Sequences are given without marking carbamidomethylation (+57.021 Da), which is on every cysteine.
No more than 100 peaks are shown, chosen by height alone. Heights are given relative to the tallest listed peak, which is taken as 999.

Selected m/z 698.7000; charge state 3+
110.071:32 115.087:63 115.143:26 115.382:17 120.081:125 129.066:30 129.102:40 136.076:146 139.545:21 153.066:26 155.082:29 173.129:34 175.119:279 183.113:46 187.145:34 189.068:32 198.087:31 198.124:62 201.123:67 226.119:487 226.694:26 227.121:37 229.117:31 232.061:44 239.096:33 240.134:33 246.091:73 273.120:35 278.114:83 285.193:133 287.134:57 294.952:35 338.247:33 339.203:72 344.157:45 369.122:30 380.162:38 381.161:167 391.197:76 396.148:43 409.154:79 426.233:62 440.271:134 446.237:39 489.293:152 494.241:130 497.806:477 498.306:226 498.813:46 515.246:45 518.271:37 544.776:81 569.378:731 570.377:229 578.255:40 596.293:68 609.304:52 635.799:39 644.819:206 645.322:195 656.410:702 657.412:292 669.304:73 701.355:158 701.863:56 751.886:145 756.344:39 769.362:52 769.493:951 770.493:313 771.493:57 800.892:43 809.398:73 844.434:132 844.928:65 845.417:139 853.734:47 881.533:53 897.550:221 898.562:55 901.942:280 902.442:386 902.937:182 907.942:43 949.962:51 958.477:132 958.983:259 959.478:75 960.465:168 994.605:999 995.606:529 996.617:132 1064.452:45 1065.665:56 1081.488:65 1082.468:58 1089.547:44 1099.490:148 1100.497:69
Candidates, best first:
  MGGYLFSGSQAPQLSPALLR as its M+1 isotope, 90%
Modified residues: none
Explained intensity: 67%
Bond coverage: 11 of 19
Source protein: F-box/LRR-repeat protein 12 (FBXL12, Q9NXK8)
Precursor neutral mass: 2093.078 Da (M+1 peak)
Peaks accounted for: 994.605 is y9, 769.493 is y7, 569.378 is y5, 656.410 is y6, 995.606 is y9 M+1, 226.119 is internal PQ, 497.806 is y9++, 770.493 is y7 M+1, 657.412 is y6 M+1, 175.119 is y1, 570.377 is y5 M+1, 498.306 is y9++ M+1, 897.550 is y8, 381.161 is a4, 489.293 is y9-NH3++, 1099.490 is b11, 136.076 is imm(Y), 440.271 is y8-H2O++, 285.193 is y5++, 996.617 is y9 M+2, 120.081 is imm(F), 278.114 is internal GGY, 409.154 is b4, 391.197 is internal GGYL, 246.091 is b3, 669.304 is b6, 339.203 is internal PQL, 1100.497 is b11 M+1, 201.123 is internal LS, 1081.488 is b11-H2O, 426.233 is internal PQLS, 198.124 is internal PQ-CO, 1082.468 is b11-NH3, 287.134 is internal SQA, 771.493 is y7 M+2, 898.562 is y8 M+1, 183.113 is internal LS-H2O, 344.157 is internal GSQA, 756.344 is b7, 227.121 is internal PQ M+1, 273.120 is internal GSQ, 173.129 is internal LS-CO, 189.068 is b2

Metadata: The biological source of the sample is Homo sapiens. Digestion enzyme: trypsin. Ions fragmented via HCD.